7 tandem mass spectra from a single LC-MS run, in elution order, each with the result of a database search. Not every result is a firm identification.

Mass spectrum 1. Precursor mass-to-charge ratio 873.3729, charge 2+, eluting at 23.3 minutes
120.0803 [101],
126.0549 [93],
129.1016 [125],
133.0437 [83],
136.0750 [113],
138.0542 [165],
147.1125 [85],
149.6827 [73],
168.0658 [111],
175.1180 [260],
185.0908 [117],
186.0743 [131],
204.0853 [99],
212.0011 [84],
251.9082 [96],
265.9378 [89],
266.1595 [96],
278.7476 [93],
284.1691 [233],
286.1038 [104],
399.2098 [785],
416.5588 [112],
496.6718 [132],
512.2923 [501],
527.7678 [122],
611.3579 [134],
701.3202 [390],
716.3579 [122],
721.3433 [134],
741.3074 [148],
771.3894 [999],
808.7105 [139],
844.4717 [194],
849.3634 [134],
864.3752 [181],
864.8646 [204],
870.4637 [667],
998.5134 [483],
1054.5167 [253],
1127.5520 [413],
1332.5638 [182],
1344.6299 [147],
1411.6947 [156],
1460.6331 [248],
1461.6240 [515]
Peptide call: DNN[+0.9840]GGC[+57.0215]EQVC[+57.0215]VLSHR
Reliability: 0.80
Alternatives: DN[+0.9840]NGGC[+57.0215]EQVC[+57.0215]VLSHR (0.15)
Annotated peaks, assuming the first:
175.1180  y1
399.2098  y3
512.2923  y4
611.3579  y5
771.3894  y6
870.4637  y7
998.5134  y8
1127.5520  y9
1344.6299  y11
701.3202  y12^2
864.3752  parent-H2O^2
864.8646  parent-NH3^2
133.0437  imm. C(cam)

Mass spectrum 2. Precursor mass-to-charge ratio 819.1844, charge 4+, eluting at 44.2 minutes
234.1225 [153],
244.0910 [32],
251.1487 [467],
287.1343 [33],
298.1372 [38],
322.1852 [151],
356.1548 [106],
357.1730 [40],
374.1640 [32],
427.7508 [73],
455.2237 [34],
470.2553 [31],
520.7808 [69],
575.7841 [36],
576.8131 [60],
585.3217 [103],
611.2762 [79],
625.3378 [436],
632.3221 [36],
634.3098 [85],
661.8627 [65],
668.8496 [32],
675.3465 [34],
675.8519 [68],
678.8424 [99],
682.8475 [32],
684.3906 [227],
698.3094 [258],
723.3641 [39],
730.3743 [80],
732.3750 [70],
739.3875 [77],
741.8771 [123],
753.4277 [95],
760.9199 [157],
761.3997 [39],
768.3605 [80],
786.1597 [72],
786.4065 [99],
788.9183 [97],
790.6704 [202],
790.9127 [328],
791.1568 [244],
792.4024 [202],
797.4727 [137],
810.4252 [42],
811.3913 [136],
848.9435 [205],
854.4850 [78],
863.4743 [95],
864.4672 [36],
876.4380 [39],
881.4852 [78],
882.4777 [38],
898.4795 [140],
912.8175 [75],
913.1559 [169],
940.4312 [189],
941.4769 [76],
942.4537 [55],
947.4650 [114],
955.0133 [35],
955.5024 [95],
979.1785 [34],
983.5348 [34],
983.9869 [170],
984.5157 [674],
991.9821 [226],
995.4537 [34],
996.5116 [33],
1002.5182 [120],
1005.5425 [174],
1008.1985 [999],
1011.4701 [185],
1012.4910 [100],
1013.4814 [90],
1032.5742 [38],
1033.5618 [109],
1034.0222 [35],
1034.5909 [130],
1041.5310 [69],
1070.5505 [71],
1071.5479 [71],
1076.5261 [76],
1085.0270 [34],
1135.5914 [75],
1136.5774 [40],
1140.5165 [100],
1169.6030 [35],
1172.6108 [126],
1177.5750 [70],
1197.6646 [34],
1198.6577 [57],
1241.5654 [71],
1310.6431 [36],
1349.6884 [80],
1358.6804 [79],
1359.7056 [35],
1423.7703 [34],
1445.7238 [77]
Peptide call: IHASQAVVREGDTLVLTC[+57.0215]AVTGNPRPNQIR via the M+1 peak
Reliability: 0.90
Annotated peaks:
576.8131  y10^2
661.8627  y12^2
741.8771  y13^2
792.4024  y14^2
848.9435  y15^2
898.4795  y16^2
955.0133  y17^2
1005.5425  y18^2
912.8175  y25^3
955.5024  y26^3
984.5157  y27^3
1008.1985  y28^3
251.1487  b2
322.1852  b3
632.3221  b12^2
682.8475  b13^2
739.3875  b14^2
788.9183  b15^2
863.4743  y7-NH3
1135.5914  y10-NH3
1359.7056  y25-H2O^2
730.3743  b14-H2O^2
1002.5182  b19-H2O^2
287.1343  int ASQ
913.1559  y25^3 iso1

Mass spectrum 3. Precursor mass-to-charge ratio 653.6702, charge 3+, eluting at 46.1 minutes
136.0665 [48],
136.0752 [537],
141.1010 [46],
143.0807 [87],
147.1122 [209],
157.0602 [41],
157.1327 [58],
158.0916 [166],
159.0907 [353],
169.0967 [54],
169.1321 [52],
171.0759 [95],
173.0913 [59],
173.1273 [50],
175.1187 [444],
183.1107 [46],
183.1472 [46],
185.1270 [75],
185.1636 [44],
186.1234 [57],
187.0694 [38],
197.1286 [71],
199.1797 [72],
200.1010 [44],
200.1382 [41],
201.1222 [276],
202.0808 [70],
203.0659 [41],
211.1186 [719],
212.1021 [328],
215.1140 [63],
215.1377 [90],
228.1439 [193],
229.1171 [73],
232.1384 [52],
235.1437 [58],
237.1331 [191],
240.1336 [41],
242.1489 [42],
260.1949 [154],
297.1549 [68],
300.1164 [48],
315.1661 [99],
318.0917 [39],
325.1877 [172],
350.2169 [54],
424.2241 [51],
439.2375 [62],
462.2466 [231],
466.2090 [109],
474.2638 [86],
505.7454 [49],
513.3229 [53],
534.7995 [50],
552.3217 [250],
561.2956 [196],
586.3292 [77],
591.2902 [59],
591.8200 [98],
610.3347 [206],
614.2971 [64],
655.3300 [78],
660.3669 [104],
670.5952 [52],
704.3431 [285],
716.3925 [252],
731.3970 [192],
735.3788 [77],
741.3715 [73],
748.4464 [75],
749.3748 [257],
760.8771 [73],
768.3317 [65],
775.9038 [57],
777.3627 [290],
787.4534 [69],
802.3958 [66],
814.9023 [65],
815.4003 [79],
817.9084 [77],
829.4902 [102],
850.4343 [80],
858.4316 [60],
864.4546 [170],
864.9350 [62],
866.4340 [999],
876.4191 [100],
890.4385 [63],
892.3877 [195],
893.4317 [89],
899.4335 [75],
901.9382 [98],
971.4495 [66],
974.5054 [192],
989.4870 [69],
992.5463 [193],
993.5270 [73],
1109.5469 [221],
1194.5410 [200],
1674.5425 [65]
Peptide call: ARPNIPVYRDWEMVGR
Reliability: 0.99
Annotated peaks:
175.1187  y1
232.1384  y2
462.2466  y4
591.2902  y5
777.3627  y6
892.3877  y7
704.3431  y11^2
760.8771  y12^2
817.9084  y13^2
866.4340  y14^2
228.1439  b2
439.2375  b4
552.3217  b5
325.1877  b6^2
748.4464  b7
591.8200  b10^2
749.3748  b12^2
814.9023  b13^2
864.4546  b14^2
158.0916  y1-NH3
215.1140  y2-NH3
1194.5410  y9-NH3
211.1186  b2-NH3
169.1321  int PV-CO
197.1286  int PV
212.1021  int PN
136.0752  imm. Y
159.0907  imm. W
815.4003  b13^2 iso1

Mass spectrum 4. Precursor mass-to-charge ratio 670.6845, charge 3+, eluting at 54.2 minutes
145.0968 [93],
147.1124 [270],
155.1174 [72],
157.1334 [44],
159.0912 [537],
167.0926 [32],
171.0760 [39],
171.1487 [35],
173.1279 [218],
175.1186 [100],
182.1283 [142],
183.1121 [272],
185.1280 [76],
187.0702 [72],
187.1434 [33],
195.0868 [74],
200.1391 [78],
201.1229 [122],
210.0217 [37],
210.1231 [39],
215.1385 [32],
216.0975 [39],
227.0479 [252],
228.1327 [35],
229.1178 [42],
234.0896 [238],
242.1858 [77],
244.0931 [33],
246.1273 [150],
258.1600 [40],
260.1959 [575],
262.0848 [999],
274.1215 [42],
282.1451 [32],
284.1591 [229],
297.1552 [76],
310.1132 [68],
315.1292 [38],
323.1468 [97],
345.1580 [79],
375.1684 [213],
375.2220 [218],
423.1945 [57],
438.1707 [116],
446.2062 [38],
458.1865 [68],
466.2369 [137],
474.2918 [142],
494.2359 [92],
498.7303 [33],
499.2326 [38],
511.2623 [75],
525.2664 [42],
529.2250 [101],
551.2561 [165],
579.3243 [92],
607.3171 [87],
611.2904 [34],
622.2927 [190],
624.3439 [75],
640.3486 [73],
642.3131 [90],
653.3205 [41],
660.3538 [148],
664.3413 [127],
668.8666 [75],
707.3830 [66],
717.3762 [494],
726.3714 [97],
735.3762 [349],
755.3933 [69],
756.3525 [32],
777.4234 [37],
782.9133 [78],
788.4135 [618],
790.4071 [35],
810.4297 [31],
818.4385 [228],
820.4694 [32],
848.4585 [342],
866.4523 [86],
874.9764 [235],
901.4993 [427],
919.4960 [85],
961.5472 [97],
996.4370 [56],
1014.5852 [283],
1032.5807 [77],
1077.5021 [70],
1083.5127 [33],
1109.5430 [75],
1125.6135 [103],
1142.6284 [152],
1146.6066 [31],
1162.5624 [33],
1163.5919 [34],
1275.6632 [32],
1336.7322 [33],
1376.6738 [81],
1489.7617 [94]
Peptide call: TC[+57.0215]LALDGHQLLAGGEVDLK
Reliability: 0.99
Annotated peaks:
147.1124  y1
260.1959  y2
375.2220  y3
474.2918  y4
660.3538  y6
717.3762  y7
788.4135  y8
901.4993  y9
1014.5852  y10
1142.6284  y11
640.3486  y12^2
1336.7322  y13
668.8666  y13^2
726.3714  y14^2
782.9133  y15^2
818.4385  y16^2
874.9764  y17^2
262.0848  b2
375.1684  b3
446.2062  b4
498.7303  b9^2
1109.5430  b10
242.1858  y2-H2O
1125.6135  y11-NH3
1275.6632  b12-H2O
234.0896  a2
157.1334  int LA-CO
167.0926  int GH-CO
185.1280  int LA
187.0702  int GE
195.0868  int GH
201.1229  int LD-CO
229.1178  int LD
244.0931  int GGE
246.1273  int C[+57.0215]L-CO
274.1215  int C[+57.0215]L
310.1132  int DGH
315.1292  int AGGE
323.1468  int GHQ
345.1580  int C[+57.0215]LA
423.1945  int LDGH
438.1707  int DGHQ
499.2326  b9^2 iso1

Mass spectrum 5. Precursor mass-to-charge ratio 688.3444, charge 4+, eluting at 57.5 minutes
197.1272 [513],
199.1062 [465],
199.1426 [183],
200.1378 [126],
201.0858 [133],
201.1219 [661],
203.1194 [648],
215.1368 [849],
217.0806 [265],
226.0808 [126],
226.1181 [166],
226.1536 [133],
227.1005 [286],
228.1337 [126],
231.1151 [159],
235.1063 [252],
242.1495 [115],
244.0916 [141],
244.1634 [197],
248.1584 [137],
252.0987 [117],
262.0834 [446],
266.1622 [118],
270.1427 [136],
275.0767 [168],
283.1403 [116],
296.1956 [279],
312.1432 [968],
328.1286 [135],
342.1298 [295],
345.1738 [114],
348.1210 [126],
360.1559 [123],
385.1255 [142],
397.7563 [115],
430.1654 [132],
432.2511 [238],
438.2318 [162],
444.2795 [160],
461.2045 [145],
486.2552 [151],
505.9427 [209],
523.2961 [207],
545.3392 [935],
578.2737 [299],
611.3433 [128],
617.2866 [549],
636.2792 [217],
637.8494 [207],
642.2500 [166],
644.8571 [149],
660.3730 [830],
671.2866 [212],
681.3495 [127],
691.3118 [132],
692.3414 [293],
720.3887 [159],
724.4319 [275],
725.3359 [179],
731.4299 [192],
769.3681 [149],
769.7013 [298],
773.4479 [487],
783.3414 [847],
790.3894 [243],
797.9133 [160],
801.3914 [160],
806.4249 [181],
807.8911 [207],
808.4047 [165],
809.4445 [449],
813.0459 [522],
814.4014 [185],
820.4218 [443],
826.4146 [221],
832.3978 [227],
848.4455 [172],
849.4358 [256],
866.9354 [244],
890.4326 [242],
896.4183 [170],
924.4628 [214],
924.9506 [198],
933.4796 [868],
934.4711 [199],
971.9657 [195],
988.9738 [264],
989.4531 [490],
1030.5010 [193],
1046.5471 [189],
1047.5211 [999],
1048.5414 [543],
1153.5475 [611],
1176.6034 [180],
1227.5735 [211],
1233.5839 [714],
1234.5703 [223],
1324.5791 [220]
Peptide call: LTVMTDLEDKNEWKNC[+57.0215]IDITGVR
Reliability: 0.99
Annotated peaks:
432.2511  y4
545.3392  y5
660.3730  y6
773.4479  y7
933.4796  y8
1047.5211  y9
681.3495  y11^2
866.9354  y14^2
924.4628  y15^2
988.9738  y16^2
1153.5475  y19^2
769.3681  y19^3
813.0459  y20^3
215.1368  b2
989.4531  b16^2
1030.5010  y9-NH3
197.1272  b2-H2O
296.1956  b3-H2O
348.1210  int MTD
461.2045  int MTDL
486.2552  int LEDK
769.7013  y19^3 iso1

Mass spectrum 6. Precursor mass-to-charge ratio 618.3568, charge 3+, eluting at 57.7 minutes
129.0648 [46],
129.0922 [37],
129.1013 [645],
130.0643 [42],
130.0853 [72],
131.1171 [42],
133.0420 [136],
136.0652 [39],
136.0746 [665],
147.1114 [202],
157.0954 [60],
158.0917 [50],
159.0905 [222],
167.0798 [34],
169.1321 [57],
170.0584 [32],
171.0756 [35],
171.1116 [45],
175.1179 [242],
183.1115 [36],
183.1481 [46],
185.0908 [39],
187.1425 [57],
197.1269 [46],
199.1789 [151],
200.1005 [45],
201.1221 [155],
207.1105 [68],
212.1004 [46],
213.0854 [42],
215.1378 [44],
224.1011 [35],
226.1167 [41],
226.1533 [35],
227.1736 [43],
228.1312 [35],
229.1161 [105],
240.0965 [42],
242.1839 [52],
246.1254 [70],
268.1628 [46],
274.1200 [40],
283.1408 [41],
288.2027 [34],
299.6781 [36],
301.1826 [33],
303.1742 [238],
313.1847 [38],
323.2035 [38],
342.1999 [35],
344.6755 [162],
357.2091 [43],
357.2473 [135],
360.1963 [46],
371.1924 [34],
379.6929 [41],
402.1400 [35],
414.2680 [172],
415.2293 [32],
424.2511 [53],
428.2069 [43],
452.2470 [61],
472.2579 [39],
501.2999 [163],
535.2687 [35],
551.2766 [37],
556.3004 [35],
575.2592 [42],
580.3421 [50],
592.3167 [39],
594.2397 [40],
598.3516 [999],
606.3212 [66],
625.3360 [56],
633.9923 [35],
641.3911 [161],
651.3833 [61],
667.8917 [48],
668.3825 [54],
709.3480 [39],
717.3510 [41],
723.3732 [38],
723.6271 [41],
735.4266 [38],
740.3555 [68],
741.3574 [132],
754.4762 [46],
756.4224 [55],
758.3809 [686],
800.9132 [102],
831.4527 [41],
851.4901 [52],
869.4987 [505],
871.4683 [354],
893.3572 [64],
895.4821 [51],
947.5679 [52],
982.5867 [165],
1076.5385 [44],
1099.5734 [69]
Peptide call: LKTVGAALDILC[+57.0215]PSGPIK
Reliability: 0.99
Annotated peaks:
147.1114  y1
357.2473  y3
414.2680  y4
501.2999  y5
598.3516  y6
299.6781  y6^2
758.3809  y7
379.6929  y7^2
871.4683  y8
1099.5734  y10
242.1839  b2
641.3911  b7
754.4762  b8
869.4987  b9
982.5867  b10
129.1013  y1-H2O
130.0853  y1-NH3
580.3421  y6-H2O
741.3574  y7-NH3
851.4901  b9-H2O
129.0648  int GA
157.0954  int VG
167.0798  int PS-H2O
183.1115  int TV-H2O
185.0908  int PS
199.1789  int IL-CO
200.1005  int GAA
201.1221  int TV
227.1736  int IL
228.1312  int VGA
229.1161  int LD
246.1254  int LC[+57.0215]-CO
268.1628  int GPI
274.1200  int LC[+57.0215]
313.1847  int GAAL
342.1999  int LDI
371.1924  int AALD
402.1400  int C[+57.0215]PSG
452.2470  int PSGPI
133.0420  imm. C(cam)

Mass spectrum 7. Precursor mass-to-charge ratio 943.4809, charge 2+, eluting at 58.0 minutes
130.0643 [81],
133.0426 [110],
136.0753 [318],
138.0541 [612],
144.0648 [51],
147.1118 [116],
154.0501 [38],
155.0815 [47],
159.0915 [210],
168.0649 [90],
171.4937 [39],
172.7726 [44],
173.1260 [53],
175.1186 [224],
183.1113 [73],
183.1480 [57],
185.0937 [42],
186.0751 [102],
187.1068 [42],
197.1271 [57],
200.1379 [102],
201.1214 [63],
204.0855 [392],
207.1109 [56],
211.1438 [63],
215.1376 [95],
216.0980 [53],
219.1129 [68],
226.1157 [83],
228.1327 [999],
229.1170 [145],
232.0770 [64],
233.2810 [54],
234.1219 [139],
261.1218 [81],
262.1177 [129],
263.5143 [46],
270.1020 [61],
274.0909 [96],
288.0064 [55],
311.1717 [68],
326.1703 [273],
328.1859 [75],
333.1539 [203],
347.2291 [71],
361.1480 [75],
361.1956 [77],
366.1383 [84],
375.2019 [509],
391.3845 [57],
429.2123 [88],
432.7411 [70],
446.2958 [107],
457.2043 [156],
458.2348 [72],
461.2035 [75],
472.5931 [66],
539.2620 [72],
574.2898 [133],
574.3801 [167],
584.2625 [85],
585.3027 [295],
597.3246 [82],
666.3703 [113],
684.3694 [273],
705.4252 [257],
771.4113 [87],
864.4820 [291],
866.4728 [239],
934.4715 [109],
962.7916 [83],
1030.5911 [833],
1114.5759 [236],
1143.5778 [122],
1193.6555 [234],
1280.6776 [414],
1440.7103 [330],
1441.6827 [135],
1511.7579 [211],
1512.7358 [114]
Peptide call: INFAC[+57.0215]SYPLDMKVSLK
Reliability: 0.99
Annotated peaks:
147.1118  y1
347.2291  y3
446.2958  y4
574.3801  y5
705.4252  y6
1030.5911  y9
1193.6555  y10
597.3246  y10^2
1280.6776  y11
1440.7103  y12
1511.7579  y13
228.1327  b2
375.2019  b3
429.2123  b4-NH3
200.1379  a2
934.4715  parent-H2O^2
326.1703  int PLD
333.1539  int NFA
585.3027  int PLDMK
684.3694  int PLDMKV
133.0426  imm. C(cam)
136.0753  imm. Y

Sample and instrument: The sample was prepared from Homo sapiens. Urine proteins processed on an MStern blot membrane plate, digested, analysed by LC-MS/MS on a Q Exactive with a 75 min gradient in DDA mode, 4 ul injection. Recorded for this sample: material: urine; method: MStern blot, Q Exactive, 75 min gradient, DDA. The digesting enzyme was trypsin. Fragment ions were generated by HCD.